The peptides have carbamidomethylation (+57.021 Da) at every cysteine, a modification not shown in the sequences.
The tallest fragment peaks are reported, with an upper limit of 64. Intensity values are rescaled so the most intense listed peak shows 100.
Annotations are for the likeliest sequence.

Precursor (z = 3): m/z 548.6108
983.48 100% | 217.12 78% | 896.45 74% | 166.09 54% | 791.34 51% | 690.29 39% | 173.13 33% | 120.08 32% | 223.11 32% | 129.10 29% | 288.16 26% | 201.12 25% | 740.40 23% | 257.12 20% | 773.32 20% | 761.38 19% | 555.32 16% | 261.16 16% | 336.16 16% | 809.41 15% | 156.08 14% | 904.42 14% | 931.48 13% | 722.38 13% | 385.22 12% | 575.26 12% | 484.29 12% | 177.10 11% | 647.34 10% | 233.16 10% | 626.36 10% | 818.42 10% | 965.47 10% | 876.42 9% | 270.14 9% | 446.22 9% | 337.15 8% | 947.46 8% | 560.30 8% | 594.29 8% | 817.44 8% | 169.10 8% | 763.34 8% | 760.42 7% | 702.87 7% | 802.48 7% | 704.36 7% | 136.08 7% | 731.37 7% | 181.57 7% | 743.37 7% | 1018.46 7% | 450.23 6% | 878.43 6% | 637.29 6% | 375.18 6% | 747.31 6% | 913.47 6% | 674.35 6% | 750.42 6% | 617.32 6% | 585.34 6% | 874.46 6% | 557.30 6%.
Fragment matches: 156.08 (y(1)), 257.12 (y(2)), 385.22 (y(3)), 484.29 (y(4)), 555.32 (y(5)), 626.36 (y(6)), 740.40 (y(7)), 375.18 (b(3)), 446.22 (b(4)), 575.26 (b(5)), 690.29 (b(6)), 791.34 (b(7)), 904.42 (b(8)), 1018.46 (b(9)), 773.32 (b(7)-H2O), 763.34 (a(7)), 876.42 (a(8))
Candidate peptides:
1) RSMAEDTINAAVKTH | 99%
Mods: none | Monoisotopic mass: 1642.8097 Da | Mass error: +0.5 ppm | Share of listed intensity explained: 26% | Bonds covered: 12 of 14 | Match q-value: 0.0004 | Source protein: Glycerol-3-phosphate dehydrogenase, mitochondrial (GPD2, P43304) | Peptide ends: one end was not made by the enzyme | Order taken from the database: R1-M3

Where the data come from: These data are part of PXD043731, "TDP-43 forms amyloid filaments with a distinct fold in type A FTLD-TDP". Organism of origin: Homo sapiens. Proteins were cut into peptides with chymotrypsin. The peptide ions were fragmented by HCD; the mass spectrometer was Orbitrap Eclipse.